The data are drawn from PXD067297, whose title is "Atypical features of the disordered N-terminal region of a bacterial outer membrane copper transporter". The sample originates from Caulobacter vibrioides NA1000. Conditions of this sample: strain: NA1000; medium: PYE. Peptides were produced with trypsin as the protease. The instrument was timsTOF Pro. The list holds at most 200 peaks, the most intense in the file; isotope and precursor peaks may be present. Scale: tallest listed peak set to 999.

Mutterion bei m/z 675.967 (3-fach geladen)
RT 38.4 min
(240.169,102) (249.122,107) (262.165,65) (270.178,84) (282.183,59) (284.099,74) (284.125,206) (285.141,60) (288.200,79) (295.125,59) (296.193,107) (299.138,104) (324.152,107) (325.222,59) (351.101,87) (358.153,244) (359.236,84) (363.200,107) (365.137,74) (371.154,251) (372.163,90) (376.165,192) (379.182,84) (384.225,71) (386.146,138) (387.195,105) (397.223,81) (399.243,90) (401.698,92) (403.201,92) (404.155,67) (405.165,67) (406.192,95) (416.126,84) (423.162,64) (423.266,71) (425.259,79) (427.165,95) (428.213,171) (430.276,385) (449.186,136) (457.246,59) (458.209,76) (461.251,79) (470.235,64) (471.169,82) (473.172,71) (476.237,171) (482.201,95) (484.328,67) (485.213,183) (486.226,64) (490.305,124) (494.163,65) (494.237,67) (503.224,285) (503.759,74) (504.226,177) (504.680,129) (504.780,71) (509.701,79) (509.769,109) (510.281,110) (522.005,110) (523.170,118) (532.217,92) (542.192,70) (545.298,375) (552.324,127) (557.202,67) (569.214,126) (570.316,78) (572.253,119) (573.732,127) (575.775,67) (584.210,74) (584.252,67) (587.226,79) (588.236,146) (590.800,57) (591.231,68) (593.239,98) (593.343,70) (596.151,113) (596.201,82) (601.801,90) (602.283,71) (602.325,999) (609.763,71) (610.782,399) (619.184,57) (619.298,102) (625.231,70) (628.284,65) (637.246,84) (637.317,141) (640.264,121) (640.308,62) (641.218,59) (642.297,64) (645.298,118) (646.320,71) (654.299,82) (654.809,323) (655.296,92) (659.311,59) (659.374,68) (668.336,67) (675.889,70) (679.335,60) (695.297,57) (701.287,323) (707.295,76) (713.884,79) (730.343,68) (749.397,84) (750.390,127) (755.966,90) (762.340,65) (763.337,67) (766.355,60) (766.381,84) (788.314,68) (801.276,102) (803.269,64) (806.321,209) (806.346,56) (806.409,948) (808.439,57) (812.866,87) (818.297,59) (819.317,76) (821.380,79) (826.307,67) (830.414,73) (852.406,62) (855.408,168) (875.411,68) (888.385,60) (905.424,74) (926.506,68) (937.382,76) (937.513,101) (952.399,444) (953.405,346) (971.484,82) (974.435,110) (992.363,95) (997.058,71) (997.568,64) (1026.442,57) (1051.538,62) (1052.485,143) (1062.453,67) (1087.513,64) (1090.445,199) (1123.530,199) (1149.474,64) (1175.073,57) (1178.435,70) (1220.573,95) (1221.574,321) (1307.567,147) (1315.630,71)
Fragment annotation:
y2: 288.200
y3: 359.236
y4: 430.276
y5: 545.298
y6: 602.325
y7: 749.397
y8: 806.409
y10: 1052.485
y11: 1123.530
y12: 1220.573
y12^2+: 610.782
y13^2+: 654.299
y15^2+: 762.340
b4: 404.155
b5: 503.224
b8: 806.321
b10: 974.435
y12-17^2+: 602.283
y13-18^2+: 645.298
y17-18^2+: 852.406
b4-18: 386.146
b5-18: 485.213
b6-18: 572.253
b7-18: 701.287
b8-18: 788.314
internal SPAD: 371.154
b5 iso1: 504.226
Leading candidate: GC[Carbamidomethyl]SVVSESPADMGFGDAAIR (prob. 0.99)
PTMs: carbamidomethylation on C2
Matched intensity: 32%
Bonds covered: 13 of 19
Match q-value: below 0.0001
Species: Caulobacter vibrioides
Precursor neutral mass: 2024.879 Da
Cleavage: one end was not made by the enzyme
Residues the ladder does not order: G1-V4, S6-E7, D11-M12, I19-R20